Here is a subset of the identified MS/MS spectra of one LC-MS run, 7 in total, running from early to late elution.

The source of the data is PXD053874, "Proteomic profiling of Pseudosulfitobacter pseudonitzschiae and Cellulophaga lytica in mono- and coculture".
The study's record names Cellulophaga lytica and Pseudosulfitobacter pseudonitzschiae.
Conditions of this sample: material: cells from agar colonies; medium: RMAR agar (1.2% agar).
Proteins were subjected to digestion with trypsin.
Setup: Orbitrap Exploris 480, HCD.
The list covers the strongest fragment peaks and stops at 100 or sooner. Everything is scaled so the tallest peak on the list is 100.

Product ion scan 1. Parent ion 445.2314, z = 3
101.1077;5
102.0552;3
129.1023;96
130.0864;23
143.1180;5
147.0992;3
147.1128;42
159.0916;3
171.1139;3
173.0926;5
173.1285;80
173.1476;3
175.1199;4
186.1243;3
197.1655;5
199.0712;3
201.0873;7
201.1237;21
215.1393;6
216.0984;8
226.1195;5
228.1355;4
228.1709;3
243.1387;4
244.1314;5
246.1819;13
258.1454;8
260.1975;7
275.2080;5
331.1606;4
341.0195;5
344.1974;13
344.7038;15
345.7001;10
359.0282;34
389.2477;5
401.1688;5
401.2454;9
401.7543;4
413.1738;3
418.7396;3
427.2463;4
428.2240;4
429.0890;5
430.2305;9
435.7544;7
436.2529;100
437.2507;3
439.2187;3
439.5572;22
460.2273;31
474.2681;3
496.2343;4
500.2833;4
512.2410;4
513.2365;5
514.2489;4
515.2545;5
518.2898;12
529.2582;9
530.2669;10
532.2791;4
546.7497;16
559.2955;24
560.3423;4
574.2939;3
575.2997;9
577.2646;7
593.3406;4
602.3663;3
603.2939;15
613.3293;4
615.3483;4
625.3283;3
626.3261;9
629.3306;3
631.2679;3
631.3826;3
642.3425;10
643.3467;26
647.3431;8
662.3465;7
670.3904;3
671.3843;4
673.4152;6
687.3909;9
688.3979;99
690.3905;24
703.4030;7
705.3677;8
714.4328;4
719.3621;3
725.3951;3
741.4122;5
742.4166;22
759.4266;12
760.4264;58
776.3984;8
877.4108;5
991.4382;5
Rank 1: KITNGDKDWEK
Reliability: fairly confident
Alternatives: none close
Source protein: Nicotinamide mononucleotide adenylyltransferase (Celly_2735, F0RAI9)
Protein's organism: Cellulophaga lytica
Labelled peaks:
mz,ion
147.1128,y1 +K
577.2646,y4 +DWE
705.3677,y5 +K
877.4108,y7 +GD
991.4382,y8 +N
496.2343,y8²⁺
546.7497,y9²⁺ +T
603.2939,y10²⁺ +I
629.3306,b6
129.1023,y1-H2O
130.0864,y1-NH3
258.1454,y2-H2O
428.2240,b8-NH3²⁺
101.1077,a1
439.2187,prec-H2O³⁺
439.5572,prec-NH3³⁺
102.0552,E immonium
159.0916,W immonium

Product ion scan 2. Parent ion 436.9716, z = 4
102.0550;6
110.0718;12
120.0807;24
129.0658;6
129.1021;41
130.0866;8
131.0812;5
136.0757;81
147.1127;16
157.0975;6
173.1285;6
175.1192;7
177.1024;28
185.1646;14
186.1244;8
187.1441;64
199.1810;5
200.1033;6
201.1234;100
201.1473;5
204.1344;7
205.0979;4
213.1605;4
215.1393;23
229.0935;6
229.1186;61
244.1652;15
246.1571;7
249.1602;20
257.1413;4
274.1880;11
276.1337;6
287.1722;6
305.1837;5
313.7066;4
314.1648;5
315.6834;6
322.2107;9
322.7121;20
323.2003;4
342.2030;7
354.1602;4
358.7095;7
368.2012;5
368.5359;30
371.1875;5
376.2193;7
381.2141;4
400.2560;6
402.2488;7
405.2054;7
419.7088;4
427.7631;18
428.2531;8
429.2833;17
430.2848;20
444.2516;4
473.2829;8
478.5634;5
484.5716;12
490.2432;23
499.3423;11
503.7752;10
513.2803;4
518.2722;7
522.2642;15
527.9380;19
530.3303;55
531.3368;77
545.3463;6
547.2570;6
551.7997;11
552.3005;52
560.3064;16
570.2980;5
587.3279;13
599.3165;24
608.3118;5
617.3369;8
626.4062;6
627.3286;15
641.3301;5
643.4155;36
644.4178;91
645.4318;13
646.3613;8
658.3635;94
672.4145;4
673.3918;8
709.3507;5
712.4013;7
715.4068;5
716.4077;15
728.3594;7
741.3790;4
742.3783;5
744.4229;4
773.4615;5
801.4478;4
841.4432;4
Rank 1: YLVRVEDENGGHATGK
Reliability: confident
Alternatives: none close
Source protein: Alpha-2-macroglobulin domain protein (Celly_1124, F0RFK4)
Protein's organism: Cellulophaga lytica
Labelled peaks:
mz,ion
147.1127,y1 +K
204.1344,y2 +G
305.1837,y3 +T
513.2803,y5 +HA
257.1413,y5²⁺
570.2980,y6 +G
627.3286,y7 +G
314.1648,y7²⁺
371.1875,y8²⁺ +N
490.2432,y14³⁺
527.9380,y15³⁺ +L
376.2193,b3 +YLV
129.1021,y1-H2O
130.0866,y1-NH3
186.1244,y2-H2O
287.1722,y3-H2O
249.1602,a2
102.0550,E immonium
110.0718,H immonium
136.0757,Y immonium
Likely also present: DLLTGKPK/2 at m/z 436.27, with b2 229.1186, y2 244.1652, b3 342.2030, y4 429.2833, y5 530.3303, y6 643.4155

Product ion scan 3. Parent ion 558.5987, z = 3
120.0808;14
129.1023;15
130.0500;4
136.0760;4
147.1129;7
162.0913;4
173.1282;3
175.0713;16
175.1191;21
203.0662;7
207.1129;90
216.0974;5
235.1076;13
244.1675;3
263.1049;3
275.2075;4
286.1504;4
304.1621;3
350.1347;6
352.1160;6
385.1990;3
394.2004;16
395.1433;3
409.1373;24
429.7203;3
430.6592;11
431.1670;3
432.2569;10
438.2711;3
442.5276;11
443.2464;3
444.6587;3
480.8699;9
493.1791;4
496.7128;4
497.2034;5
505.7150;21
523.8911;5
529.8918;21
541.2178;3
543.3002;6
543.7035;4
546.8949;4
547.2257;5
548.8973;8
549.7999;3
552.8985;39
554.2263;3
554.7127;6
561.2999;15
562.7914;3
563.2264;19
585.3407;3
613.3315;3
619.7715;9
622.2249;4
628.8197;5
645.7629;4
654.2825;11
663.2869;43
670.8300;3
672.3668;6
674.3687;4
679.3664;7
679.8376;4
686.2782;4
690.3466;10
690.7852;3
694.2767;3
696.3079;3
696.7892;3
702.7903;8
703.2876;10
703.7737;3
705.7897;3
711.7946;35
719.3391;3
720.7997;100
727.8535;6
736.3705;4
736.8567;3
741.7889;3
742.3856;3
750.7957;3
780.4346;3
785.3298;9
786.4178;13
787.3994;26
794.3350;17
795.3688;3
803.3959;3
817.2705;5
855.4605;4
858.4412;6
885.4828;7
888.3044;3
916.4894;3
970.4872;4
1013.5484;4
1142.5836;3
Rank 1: DSNTNEQVNSFYKK
Reliability: fairly confident
Alternatives: none close
Source protein: N(4)-(Beta-N-acetylglucosaminyl)-L-asparaginase (Celly_1845, F0RC34)
Protein's organism: Cellulophaga lytica
Labelled peaks:
mz,ion
147.1129,y1 +K
275.2075,y2 +K
438.2711,y3 +Y
585.3407,y4 +F
672.3668,y5 +S
786.4178,y6 +N
885.4828,y7 +V
443.2464,y7²⁺
1013.5484,y8 +Q
1142.5836,y9 +E
628.8197,y10²⁺ +N
736.3705,y12²⁺ +NT
203.0662,b2 +DS
129.1023,y1-H2O
385.1990,y6-NH3²⁺
562.7914,y9-H2O²⁺
670.8300,y11-NH3²⁺
727.8535,y12-NH3²⁺
175.0713,a2
120.0808,F immonium
136.0760,Y immonium

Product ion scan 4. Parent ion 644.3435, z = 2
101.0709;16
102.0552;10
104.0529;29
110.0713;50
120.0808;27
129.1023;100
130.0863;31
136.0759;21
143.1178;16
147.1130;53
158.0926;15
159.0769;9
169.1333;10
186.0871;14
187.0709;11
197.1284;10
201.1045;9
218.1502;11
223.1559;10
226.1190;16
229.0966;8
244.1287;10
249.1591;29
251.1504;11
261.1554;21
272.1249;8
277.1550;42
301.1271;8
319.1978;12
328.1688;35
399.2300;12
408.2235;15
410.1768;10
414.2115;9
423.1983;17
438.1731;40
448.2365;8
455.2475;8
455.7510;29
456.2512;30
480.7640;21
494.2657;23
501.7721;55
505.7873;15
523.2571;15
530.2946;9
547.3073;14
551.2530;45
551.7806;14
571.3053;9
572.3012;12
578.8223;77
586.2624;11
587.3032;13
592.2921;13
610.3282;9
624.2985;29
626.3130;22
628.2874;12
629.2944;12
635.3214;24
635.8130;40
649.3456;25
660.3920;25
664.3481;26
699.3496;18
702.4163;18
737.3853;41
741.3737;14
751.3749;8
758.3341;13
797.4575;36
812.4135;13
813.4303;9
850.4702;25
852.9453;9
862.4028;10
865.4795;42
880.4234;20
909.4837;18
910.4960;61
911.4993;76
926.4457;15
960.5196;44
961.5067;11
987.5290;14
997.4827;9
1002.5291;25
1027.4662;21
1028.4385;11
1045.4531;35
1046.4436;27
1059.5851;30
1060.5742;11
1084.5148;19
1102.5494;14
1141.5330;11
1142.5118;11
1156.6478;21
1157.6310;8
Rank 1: DAVHYLQASGVK
Reliability: fairly confident
Alternatives: none close
Source protein: RNA methyltransferase, TrmH family, group 3 (Celly_2134, F0REY0)
Protein's organism: Cellulophaga lytica
Labelled peaks:
mz,ion
147.1130,y1 +K
702.4163,y7
865.4795,y8 +Y
1002.5291,y9 +H
501.7721,y9²⁺
187.0709,b2 +DA
423.1983,b4 +VH
586.2624,b5 +Y
699.3496,b6 +L
414.2115,b7²⁺ +Q
129.1023,y1-H2O
130.0863,y1-NH3
572.3012,y6-NH3
880.4234,b8-H2O
159.0769,a2
226.1190,internal-SGV-H2O
244.1287,internal-SGV
101.0709,Q immonium
110.0713,H immonium
136.0759,Y immonium

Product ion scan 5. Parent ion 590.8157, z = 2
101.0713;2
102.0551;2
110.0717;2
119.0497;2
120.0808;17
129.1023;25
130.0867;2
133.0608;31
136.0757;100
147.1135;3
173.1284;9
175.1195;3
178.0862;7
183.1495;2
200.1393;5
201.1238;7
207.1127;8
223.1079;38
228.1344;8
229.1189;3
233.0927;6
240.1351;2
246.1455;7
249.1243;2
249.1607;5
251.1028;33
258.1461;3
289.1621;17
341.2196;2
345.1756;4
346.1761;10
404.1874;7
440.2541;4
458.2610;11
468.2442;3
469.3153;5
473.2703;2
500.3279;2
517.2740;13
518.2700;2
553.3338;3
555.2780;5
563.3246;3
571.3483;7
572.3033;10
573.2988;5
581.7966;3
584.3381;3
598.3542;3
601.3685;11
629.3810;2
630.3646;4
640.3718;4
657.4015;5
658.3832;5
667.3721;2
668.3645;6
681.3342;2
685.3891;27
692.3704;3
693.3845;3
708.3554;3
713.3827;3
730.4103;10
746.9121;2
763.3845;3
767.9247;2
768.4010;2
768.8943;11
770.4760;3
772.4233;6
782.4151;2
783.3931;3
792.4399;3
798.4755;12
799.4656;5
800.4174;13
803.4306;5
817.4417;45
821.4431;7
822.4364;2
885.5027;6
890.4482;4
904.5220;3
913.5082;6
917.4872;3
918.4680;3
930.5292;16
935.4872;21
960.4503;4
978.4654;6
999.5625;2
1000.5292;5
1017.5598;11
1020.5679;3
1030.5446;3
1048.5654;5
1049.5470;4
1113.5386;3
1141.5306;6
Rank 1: YSISEKLNIN
Reliability: confident
Alternatives: none close
Source protein: Glycosyl transferase family 2 (Celly_2562, F0RIN5)
Protein's organism: Cellulophaga lytica
Labelled peaks:
mz,ion
133.0608,y1 +N
246.1455,y2 +I
473.2703,y4 +LN
601.3685,y5 +K
730.4103,y6 +E
817.4417,y7 +S
930.5292,y8 +I
1017.5598,y9 +S
251.1028,b2 +YS
708.3554,b6
821.4431,b7 +L
935.4872,b8 +N
468.2442,b8²⁺
1048.5654,b9 +I
228.1344,y2-H2O
229.1189,y2-NH3
584.3381,y5-NH3
713.3827,y6-NH3
800.4174,y7-NH3
913.5082,y8-NH3
1000.5292,y9-NH3
233.0927,b2-H2O
346.1761,b3-H2O
803.4306,b7-H2O
918.4680,b8-NH3
1030.5446,b9-H2O
223.1079,a2
1020.5679,a9
173.1284,internal-SI-CO
201.1238,internal-SI
240.1351,internal-EK-H2O
258.1461,internal-EK
341.2196,internal-LNI
345.1756,internal-SEK
458.2610,internal-ISEK
469.3153,internal-KLNI
102.0551,E immonium
136.0757,Y immonium

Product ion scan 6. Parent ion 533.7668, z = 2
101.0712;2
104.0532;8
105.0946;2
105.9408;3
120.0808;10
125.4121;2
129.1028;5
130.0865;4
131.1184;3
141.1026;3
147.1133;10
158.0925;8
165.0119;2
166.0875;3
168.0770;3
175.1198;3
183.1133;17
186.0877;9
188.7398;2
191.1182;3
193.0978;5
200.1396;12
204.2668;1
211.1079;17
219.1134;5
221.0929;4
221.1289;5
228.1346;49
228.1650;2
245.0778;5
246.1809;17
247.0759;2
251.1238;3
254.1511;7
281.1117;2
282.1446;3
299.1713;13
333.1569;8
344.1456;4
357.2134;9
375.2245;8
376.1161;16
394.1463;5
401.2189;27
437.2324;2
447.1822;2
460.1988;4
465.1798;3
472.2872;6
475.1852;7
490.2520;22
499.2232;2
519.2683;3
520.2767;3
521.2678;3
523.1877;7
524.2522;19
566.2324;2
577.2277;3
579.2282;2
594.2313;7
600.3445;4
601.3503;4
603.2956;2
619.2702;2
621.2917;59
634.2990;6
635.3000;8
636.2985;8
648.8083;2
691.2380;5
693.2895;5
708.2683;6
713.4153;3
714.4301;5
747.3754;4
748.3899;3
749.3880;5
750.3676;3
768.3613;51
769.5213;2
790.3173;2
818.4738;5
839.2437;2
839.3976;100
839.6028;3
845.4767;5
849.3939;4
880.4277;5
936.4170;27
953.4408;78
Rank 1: INAFMDEVK
Reliability: confident
Alternatives: none close
Source protein: Glutamate dehydrogenase (Celly_1066, F0REU0)
Protein's organism: Cellulophaga lytica
Labelled peaks:
mz,ion
147.1133,y1 +K
246.1809,y2 +V
375.2245,y3 +E
490.2520,y4 +D
621.2917,y5 +M
768.3613,y6 +F
839.3976,y7 +A
953.4408,y8 +N
228.1346,b2 +IN
299.1713,b3 +A
129.1028,y1-H2O
130.0865,y1-NH3
357.2134,y3-H2O
936.4170,y8-NH3
211.1079,b2-NH3
282.1446,b3-NH3
200.1396,a2
158.0925,internal-NA-CO
186.0877,internal-NA
191.1182,internal-AF-CO
219.1134,internal-AF
245.0778,internal-DE
247.0759,internal-MD
333.1569,internal-NAF
344.1456,internal-DEV
376.1161,internal-MDE
394.1463,internal-FMD
465.1798,internal-AFMD
475.1852,internal-MDEV
523.1877,internal-FMDE
104.0532,M immonium
120.0808,F immonium

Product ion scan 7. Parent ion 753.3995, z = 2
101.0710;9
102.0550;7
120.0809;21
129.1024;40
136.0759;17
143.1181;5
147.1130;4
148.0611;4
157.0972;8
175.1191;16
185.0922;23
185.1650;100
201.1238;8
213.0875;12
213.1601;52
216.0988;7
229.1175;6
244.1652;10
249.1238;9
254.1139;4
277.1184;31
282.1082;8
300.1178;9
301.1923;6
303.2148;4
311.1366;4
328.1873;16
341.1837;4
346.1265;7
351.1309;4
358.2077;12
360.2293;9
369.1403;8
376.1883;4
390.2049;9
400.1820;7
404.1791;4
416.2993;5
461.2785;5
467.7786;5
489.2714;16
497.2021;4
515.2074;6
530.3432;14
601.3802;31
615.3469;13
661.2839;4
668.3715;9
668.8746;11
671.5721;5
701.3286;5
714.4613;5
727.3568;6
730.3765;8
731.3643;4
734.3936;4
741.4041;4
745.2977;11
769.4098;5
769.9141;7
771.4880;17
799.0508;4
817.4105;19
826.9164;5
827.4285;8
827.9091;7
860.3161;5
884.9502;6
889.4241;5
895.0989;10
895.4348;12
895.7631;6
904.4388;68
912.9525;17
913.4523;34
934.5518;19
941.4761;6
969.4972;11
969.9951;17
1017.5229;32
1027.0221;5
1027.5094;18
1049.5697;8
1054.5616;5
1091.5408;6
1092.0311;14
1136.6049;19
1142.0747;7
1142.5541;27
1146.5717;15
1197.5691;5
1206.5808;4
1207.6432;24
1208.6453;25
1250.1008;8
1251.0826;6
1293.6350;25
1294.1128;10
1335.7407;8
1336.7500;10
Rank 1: LVFEISSDGSINPK
Reliability: confident
Alternatives: none close
Source protein: DNA-directed RNA polymerase subunit alpha (rpoA, F0RF18)
Protein's organism: Cellulophaga lytica
Labelled peaks:
mz,ion
147.1130,y1 +K
244.1652,y2 +P
358.2077,y3 +N
615.3469,y6 +GSI
730.3765,y7 +D
817.4105,y8 +S
904.4388,y9 +S
1017.5229,y10 +I
1146.5717,y11 +E
1293.6350,y12 +F
213.1601,b2 +LV
360.2293,b3 +F
489.2714,b4 +E
129.1024,y1-H2O
341.1837,y3-NH3
185.1650,a2
461.2785,a4
376.1883,internal-VFE
390.2049,internal-FEI
102.0550,E immonium
120.0809,F immonium